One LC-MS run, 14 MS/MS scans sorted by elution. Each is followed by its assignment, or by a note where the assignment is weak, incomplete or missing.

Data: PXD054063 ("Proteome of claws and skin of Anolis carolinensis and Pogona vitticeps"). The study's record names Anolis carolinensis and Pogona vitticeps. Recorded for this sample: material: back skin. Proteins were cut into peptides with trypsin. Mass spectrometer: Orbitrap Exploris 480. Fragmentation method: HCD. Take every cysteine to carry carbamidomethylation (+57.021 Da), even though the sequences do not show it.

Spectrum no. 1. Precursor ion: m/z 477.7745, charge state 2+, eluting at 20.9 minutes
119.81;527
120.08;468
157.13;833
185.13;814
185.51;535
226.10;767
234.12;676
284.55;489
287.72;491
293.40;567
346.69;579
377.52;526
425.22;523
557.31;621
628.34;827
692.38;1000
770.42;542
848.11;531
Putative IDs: {"LAAAAAGQGPK": "likely"}
Neutral mass: 953.534 Da
Peak annotations:
157.13 → a2
185.13 → b2
557.31 → y6
628.34 → y7
770.42 → y9

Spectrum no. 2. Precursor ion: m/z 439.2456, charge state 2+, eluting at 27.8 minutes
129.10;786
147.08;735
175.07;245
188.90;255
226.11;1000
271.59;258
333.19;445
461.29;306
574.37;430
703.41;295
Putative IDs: {"SSEIKWK": "very likely"}
Modifications: none
Monoisotopic mass: 876.4705 Da
Neutral mass: 876.477 Da
Peak annotations:
129.10 → y1-H2O
147.08 → a2
175.07 → b2
333.19 → y2
461.29 → y3
574.37 → y4
703.41 → y5

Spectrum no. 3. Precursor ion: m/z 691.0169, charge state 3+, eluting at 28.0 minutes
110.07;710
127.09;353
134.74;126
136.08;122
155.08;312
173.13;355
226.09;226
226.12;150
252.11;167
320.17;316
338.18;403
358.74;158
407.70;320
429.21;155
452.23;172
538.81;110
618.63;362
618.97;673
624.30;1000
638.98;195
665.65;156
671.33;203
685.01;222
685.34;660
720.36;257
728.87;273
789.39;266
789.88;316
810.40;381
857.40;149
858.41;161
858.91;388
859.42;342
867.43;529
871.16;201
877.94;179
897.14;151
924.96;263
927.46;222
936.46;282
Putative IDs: {"SLHNYGGGTRISYGRGYGR": "toss-up"}
Neutral mass: 2070.029 Da
Peak annotations:
110.07 → imm H
136.08 → imm Y
173.13 → a2
252.11 → int HN
320.17 → b3-H2O
338.18 → b3
452.23 → b4
624.30 → y17³⁺
685.01 → p-H2O³⁺
685.34 → p-NH3³⁺
720.36 → y14-NH3²⁺
728.87 → y14²⁺
810.40 → b15²⁺
858.91 → y16-NH3²⁺
867.43 → y16²⁺

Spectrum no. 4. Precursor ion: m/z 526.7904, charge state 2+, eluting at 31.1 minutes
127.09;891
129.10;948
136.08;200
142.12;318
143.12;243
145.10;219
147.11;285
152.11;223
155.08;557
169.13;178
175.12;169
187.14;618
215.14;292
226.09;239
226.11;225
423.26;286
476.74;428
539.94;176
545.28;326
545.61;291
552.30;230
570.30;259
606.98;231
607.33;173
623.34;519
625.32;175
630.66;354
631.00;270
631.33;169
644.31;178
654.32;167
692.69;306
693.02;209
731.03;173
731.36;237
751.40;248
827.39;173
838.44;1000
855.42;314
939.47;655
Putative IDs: {"LTSQAEYIK": "near certain"}
Modifications: none
Monoisotopic mass: 1051.5550 Da
Neutral mass: 1051.566 Da
Peak annotations:
129.10 → y1-H2O
136.08 → imm Y
147.11 → y1
187.14 → a2
215.14 → b2
423.26 → y3
552.30 → y4
623.34 → y5
751.40 → y6
838.44 → y7
939.47 → y8

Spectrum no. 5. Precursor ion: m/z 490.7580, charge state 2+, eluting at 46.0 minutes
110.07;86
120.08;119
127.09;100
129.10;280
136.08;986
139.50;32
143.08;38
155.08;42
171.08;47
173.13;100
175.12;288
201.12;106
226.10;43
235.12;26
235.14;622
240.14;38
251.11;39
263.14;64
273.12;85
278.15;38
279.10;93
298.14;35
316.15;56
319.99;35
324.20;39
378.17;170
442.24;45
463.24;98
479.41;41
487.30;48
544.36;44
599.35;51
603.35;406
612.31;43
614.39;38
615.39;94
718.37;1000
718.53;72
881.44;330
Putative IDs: {"VYDISIDR": "likely"}
Neutral mass: 979.501 Da
Peak annotations:
136.08 → imm Y
173.13 → int IS-CO
175.12 → y1
201.12 → int IS
235.14 → a2
263.14 → b2
273.12 → y2-NH3
279.10 → int YD
298.14 → int DIS-H2O
316.15 → int DIS
378.17 → b3
603.35 → y5
718.37 → y6
881.44 → y7

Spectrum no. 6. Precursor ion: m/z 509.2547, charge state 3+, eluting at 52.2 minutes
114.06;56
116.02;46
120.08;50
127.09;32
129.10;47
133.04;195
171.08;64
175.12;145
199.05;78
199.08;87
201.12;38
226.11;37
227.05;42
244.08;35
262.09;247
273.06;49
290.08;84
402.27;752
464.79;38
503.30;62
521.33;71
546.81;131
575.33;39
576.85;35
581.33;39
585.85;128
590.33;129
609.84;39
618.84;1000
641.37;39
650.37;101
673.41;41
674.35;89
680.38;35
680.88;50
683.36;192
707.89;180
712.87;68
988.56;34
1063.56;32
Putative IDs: {"CETKEIDFEKAR": "toss-up"}
Neutral mass: 1524.742 Da
Peak annotations:
120.08 → imm F
133.04 → a1
175.12 → y1
262.09 → a2
290.08 → b2
503.30 → y4
609.84 → y10-H2O²⁺
618.84 → y10²⁺
650.37 → y5
674.35 → y11-H2O²⁺
683.36 → y11²⁺

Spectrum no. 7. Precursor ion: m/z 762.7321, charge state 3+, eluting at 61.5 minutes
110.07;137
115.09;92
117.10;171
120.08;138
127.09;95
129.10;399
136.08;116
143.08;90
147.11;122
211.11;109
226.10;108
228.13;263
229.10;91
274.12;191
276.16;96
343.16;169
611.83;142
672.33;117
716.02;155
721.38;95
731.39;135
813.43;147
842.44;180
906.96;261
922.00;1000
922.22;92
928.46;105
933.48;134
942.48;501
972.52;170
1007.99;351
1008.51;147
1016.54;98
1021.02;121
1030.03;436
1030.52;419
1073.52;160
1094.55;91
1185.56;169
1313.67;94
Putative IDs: {"VQDTPGQVGGPIRFTNITEEK": "very likely"}
Modifications: none
Monoisotopic mass: 2285.1652 Da
Neutral mass: 2285.174 Da
Peak annotations:
120.08 → imm F
129.10 → y1-H2O
147.11 → y1
211.11 → b2-NH3
228.13 → b2
276.16 → y2
343.16 → b3
731.39 → y13²⁺
922.00 → y17²⁺
972.52 → y18²⁺
1021.02 → y19-H2O²⁺
1030.03 → y19²⁺

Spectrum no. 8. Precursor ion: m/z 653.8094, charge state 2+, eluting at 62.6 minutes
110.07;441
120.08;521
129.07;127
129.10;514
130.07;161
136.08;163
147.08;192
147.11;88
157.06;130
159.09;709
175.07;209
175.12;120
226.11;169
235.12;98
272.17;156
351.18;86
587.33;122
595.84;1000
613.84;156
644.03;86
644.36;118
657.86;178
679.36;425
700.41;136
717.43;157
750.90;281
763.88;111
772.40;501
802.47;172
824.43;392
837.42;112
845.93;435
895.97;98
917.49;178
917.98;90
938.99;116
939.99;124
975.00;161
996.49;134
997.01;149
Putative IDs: unidentified
Neutral mass: 1305.604 Da

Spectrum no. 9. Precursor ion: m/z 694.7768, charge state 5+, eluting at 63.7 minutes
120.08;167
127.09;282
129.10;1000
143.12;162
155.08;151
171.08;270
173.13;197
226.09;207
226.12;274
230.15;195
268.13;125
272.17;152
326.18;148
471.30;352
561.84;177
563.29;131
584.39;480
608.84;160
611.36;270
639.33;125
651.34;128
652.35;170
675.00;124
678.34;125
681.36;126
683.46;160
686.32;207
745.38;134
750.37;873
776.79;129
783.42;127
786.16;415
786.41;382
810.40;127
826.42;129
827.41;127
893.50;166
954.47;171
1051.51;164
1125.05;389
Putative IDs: {"VTKPGKPESVVVPESIEHEEEVEEEVIAKPR": "toss-up"}
Neutral mass: 3468.848 Da
Peak annotations:
173.13 → a2
272.17 → y2
471.30 → y4
561.84 → b11²⁺
584.39 → y5
611.36 → b12²⁺
675.00 → y17³⁺
683.46 → y6
750.37 → y19³⁺
1125.05 → y19²⁺

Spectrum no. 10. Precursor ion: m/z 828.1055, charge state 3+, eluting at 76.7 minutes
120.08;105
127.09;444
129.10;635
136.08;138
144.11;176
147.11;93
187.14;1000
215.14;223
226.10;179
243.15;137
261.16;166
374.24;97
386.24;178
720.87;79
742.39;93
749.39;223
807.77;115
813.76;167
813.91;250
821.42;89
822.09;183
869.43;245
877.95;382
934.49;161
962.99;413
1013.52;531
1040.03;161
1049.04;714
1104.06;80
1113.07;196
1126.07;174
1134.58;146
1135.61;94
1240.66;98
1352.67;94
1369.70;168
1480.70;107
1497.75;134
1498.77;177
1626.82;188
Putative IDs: {"TILEERNQEHVNQLKVM(ox)QEK": "toss-up"}
Neutral mass: 2481.295 Da
Peak annotations:
129.10 → y1-H2O
147.11 → y1
187.14 → a2
215.14 → b2
813.91 → y13²⁺
822.09 → p-H2O³⁺
1013.52 → y16²⁺
1040.03 → b17²⁺
1104.06 → b18²⁺
1126.07 → y18-NH3²⁺
1134.58 → y18²⁺
1369.70 → y11
1498.77 → y12
1626.82 → y13

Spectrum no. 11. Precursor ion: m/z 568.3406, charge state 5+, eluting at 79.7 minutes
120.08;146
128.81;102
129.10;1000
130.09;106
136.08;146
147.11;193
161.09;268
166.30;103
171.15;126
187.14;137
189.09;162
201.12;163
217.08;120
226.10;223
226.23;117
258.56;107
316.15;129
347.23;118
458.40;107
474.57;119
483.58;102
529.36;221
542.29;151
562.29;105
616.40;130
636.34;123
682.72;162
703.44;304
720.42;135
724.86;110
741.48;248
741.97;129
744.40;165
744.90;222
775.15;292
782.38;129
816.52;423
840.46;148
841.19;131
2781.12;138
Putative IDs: {"TSEVVVKEEVQKPVLDLKLSGVLTVK": "very likely"}
Modifications: none
Monoisotopic mass: 2836.6525 Da
Neutral mass: 2836.667 Da
Peak annotations:
129.10 → y1-H2O
130.09 → y1-NH3
147.11 → y1
161.09 → a2
189.09 → b2
316.15 → int SEV
347.23 → y3
529.36 → y10²⁺
542.29 → b10-NH3²⁺
616.40 → y6
703.44 → y7
741.48 → y14²⁺
816.52 → y8

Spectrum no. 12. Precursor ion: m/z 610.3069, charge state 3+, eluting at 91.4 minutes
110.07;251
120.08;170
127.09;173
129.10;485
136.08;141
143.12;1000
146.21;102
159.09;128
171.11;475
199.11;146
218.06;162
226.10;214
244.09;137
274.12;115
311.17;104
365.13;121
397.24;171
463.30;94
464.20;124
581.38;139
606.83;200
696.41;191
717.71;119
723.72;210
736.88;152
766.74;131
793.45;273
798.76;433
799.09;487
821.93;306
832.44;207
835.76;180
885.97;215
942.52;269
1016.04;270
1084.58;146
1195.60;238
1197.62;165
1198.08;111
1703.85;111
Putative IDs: {"GIGCFVWDTPDILHAK": "likely"}
Neutral mass: 1827.899 Da
Peak annotations:
110.07 → imm H
120.08 → imm F
129.10 → y1-H2O
143.12 → a2
159.09 → imm W
171.11 → b2
365.13 → int GCF
397.24 → y7²⁺
464.20 → int GCFV
581.38 → y5
696.41 → y6
793.45 → y7
1195.60 → y10

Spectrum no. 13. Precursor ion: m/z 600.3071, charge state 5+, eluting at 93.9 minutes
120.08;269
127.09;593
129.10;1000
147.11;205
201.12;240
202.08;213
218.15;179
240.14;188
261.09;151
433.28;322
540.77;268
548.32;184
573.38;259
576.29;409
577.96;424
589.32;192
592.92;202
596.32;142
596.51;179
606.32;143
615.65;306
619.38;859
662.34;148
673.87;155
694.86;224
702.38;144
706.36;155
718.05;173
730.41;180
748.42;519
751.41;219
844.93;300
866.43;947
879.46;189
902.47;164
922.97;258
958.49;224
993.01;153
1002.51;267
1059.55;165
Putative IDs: no confident match
Neutral mass: 2996.499 Da

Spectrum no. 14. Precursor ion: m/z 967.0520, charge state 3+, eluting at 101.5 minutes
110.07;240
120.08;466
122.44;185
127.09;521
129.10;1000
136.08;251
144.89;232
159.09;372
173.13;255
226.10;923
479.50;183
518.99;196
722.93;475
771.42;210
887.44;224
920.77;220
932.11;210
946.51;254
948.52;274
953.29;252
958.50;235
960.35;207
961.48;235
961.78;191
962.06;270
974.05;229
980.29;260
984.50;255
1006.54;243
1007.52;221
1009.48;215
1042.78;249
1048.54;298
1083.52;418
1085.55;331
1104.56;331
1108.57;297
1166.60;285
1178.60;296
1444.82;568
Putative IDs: no peptide assigned
Neutral mass: 2898.134 Da